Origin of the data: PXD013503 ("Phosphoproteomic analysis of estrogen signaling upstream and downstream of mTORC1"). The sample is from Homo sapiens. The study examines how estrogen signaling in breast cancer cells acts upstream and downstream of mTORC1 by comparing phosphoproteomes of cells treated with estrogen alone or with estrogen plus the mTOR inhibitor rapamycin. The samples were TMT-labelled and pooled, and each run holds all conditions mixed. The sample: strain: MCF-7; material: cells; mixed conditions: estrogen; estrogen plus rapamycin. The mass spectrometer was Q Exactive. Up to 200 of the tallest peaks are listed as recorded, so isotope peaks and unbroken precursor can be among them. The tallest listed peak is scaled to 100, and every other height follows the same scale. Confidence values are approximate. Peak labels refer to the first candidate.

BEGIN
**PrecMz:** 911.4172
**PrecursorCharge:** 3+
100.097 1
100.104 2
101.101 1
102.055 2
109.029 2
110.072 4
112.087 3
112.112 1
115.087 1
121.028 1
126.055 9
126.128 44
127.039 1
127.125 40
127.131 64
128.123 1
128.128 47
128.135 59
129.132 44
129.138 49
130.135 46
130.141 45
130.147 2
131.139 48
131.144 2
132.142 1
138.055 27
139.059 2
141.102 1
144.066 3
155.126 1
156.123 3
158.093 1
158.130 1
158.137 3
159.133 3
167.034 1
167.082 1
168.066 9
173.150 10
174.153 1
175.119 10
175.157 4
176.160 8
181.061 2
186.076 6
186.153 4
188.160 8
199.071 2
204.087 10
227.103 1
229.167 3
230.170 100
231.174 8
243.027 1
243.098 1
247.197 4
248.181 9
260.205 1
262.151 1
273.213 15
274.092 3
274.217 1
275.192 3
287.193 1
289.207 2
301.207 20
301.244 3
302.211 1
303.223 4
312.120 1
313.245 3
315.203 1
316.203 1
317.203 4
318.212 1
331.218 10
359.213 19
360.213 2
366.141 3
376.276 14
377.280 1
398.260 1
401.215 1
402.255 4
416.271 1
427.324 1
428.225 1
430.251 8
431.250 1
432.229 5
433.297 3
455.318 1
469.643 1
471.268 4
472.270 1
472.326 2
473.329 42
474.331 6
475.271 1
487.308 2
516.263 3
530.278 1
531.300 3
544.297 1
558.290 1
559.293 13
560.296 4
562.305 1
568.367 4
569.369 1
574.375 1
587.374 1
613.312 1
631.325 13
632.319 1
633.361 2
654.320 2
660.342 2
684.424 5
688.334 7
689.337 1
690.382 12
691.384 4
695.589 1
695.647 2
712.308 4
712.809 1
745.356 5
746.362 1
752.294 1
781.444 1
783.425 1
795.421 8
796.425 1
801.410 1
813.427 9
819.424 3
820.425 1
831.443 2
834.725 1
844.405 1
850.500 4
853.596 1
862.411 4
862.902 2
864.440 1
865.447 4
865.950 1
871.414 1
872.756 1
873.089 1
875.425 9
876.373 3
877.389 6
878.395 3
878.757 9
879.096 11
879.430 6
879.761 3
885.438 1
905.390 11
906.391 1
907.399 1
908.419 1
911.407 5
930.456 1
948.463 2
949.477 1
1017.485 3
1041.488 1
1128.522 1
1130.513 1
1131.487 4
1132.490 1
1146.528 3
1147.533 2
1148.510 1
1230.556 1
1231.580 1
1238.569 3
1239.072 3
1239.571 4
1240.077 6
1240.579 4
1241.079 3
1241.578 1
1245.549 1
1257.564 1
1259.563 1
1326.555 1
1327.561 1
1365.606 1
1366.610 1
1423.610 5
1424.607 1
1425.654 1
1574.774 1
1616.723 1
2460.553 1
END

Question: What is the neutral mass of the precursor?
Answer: Computed: 2731.230 Da. Method: (m/z − 1.00728) × 3.

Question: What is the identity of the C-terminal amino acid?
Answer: K (lysine).

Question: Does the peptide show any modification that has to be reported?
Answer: Yes, specifically a TMT 6/10/11-plex tag on the N-terminus, carbamidomethylation on C6, a TMT 6/10/11-plex tag on K9, phosphorylation on S11, carbamidomethylation on C15 and a TMT 6/10/11-plex tag on K17.

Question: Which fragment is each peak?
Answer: immonium E 102.055 | tag reporter 126.128 | tag reporter 127.125 | tag reporter 127.131 | tag reporter 128.123 | tag reporter 128.128 | tag reporter 128.135 | tag reporter 129.132 | tag reporter 129.138 | tag reporter 130.135 | tag reporter 130.141 | tag reporter 130.147 | tag reporter 131.139 | tag reporter 131.144 | tag reporter iso1 132.142 | cleaved tag 230.170 | cleaved tag iso1 231.174 | a1 331.218 | b1 359.213 | b1 iso1 360.213 | y1 376.276 | y1 iso1 377.280 | y5-H2O^2 401.215 | a2 402.255 | b2 430.251 | b2 iso1 431.250 | y2-H2O 455.318 | y2 473.329 | y2 iso1 474.331 | a3 531.300 | b3 559.293 | b3 iso1 560.296 | y3 633.361 | a4 660.342 | b4 688.334 | b4 iso1 689.337 | y4 690.382 | y4 iso1 691.384 | b5 745.356 | b5 iso1 746.362 | y5 819.424 | y5 iso1 820.425 | y11-H3PO4^2 865.447 | y11-H3PO4^2 iso1 865.950 | a6 877.389 | a6 iso1 878.395 | precursor-H3PO4^3 878.757 | precursor-H3PO4^3 iso1 879.096 | precursor-H3PO4^3 iso2 879.430 | precursor-H3PO4^3 iso3 879.761 | b6 905.390 | b6 iso1 906.391 | b6 iso2 907.399 | precursor^3 911.407 | y6-H2O 930.456 | y6 948.463 | y6 iso1 949.477 | y7-H3PO4 1017.485 | b8 1131.487 | b8 iso1 1132.490 | y8-H3PO4 1146.528 | y8-H3PO4 iso1 1147.533 | precursor^2 1366.610

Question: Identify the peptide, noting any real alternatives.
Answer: [TMT6plex]-EAEEGC[Carbamidomethyl]PEK[TMT6plex]ES[Phospho]EEGC[Carbamidomethyl]PK[TMT6plex] - almost certain

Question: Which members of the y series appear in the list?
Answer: y1, y2, y3, y4, y5 and y6.